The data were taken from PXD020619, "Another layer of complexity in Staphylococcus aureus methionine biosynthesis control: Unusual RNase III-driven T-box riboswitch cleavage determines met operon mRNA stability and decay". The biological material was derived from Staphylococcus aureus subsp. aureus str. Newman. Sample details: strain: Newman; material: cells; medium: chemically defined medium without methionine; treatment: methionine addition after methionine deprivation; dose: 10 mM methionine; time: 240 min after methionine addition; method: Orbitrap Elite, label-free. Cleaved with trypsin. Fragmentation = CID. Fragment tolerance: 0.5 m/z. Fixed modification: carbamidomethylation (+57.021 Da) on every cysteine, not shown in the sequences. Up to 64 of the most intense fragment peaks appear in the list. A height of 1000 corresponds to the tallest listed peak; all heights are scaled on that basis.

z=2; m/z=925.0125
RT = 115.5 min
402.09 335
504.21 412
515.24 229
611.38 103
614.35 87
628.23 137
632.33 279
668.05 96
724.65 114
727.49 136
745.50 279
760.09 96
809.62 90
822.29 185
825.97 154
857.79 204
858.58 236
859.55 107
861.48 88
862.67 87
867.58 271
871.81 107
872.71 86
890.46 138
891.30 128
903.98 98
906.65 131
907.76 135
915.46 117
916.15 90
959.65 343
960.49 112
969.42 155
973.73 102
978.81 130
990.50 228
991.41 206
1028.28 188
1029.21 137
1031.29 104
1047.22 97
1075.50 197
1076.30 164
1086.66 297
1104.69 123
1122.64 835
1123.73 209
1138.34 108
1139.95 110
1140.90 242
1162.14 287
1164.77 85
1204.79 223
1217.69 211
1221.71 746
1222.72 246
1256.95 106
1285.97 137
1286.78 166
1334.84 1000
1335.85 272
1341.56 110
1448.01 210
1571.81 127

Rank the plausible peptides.
DTNAIIVYTLIKPEMK
Est. probability: 0.99

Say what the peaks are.
402.09 b4; 504.21 y4; 515.24 b5; 611.38 b6-NH3 or y10 2+; 614.35 y5-H2O; 628.23 b6; 632.33 y5; 668.05 y11 2+; 724.65 y12 2+; 727.49 b7; 745.50 y6; 760.09 y13 2+; 858.58 y7; 859.55 y7 M+1; 867.58 y15 2+; 890.46 b8; 916.15 prec-H2O 2+; 959.65 y8; 960.49 y8 M+1; 1086.66 b10-H2O; 1104.69 b10; 1122.64 y9; 1123.73 y9 M+1; 1217.69 b11; 1221.71 y10; 1222.72 y10 M+1; 1334.84 y11; 1335.85 y11 M+1; 1448.01 y12; 1571.81 b14